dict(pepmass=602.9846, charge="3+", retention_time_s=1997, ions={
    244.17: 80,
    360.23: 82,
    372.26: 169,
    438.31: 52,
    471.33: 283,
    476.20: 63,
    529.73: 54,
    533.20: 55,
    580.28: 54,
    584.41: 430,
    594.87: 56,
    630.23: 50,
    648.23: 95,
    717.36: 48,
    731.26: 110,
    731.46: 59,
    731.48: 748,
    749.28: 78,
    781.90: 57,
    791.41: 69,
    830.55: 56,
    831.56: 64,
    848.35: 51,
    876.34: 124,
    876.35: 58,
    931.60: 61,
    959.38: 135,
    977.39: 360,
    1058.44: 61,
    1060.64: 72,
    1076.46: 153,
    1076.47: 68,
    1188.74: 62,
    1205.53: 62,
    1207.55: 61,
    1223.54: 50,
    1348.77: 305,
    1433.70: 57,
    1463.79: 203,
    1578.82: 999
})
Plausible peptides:
1. DIDDC(cam)KETVFIVKPK (99%)
Modifications: carbamidomethylation on C5 | Chemical formula: C80H131N19O26S | Explained intensity: 81% | Bonds covered: 12 of 14 | From protein: Uncharacterized protein (D1632_17320, A0A3M7L5R2) | Residues: 92-106 | Species: Chryseobacterium nematophagum
Explained peaks: 244.17: y2, 372.26: y3, 438.31: IVKP internal, 471.33: y4, 529.73: b9-H2O++, 533.20: DC(cam)KE internal, 584.41: y5, 594.87: y10++, 731.48: y6, 830.55: y7, 848.35: a7, 876.34: b7, 931.60: y8, 959.38: b8-H2O, 977.39: b8, 1058.44: b9-H2O, 1060.64: y9, 1076.46: b9, 1188.74: y10, 1205.53: b10-H2O, 1223.54: b10, 1348.77: y11, 1463.79: y12, 1578.82: y13

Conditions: Organism: Chryseobacterium nematophagum. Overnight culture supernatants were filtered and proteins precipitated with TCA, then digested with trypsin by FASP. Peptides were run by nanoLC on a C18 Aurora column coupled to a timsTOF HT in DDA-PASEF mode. The proteins had been digested by trypsin. MS used: timsTOF HT.